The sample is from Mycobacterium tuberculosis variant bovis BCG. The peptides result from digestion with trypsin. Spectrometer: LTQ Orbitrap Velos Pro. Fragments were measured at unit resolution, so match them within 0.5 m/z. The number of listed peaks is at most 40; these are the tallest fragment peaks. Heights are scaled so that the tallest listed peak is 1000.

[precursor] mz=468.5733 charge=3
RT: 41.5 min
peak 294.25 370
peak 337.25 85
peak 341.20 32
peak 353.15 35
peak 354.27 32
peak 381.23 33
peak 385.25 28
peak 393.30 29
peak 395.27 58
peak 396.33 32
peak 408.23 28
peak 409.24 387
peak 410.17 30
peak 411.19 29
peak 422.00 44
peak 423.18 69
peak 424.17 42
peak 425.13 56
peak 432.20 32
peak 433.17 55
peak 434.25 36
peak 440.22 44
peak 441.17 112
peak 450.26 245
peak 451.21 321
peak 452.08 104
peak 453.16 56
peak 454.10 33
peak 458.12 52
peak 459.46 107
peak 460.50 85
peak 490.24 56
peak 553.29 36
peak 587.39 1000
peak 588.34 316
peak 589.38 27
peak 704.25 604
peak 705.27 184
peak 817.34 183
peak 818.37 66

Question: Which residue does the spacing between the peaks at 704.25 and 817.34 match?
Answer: The observed gap, 113.09, agrees with the residue mass of leucine or isoleucine (L/I), 113.08.

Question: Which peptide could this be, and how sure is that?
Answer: FMFDYIPPVFK (confidence 0.99)

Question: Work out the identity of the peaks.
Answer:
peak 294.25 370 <y2 or y5(2+)>
peak 337.25 85 <?>
peak 341.20 32 <?>
peak 353.15 35 <?>
peak 354.27 32 <?>
peak 381.23 33 <?>
peak 385.25 28 <?>
peak 393.30 29 <y3>
peak 395.27 58 <?>
peak 396.33 32 <?>
peak 408.23 28 <b3-18>
peak 409.24 387 <b6(2+)>
peak 410.17 30 <?>
peak 411.19 29 <?>
peak 422.00 44 <?>
peak 423.18 69 <?>
peak 424.17 42 <?>
peak 425.13 56 <?>
peak 432.20 32 <y7(2+)>
peak 433.17 55 <?>
peak 434.25 36 <?>
peak 440.22 44 <?>
peak 441.17 112 <?>
peak 450.26 245 <?>
peak 451.21 321 <?>
peak 452.08 104 <?>
peak 453.16 56 <?>
peak 454.10 33 <?>
peak 458.12 52 <?>
peak 459.46 107 <?>
peak 460.50 85 <?>
peak 490.24 56 <y4>
peak 553.29 36 <?>
peak 587.39 1000 <y5>
peak 588.34 316 <y5+i>
peak 589.38 27 <?>
peak 704.25 604 <b5>
peak 705.27 184 <b5+i>
peak 817.34 183 <b6>
peak 818.37 66 <b6+i>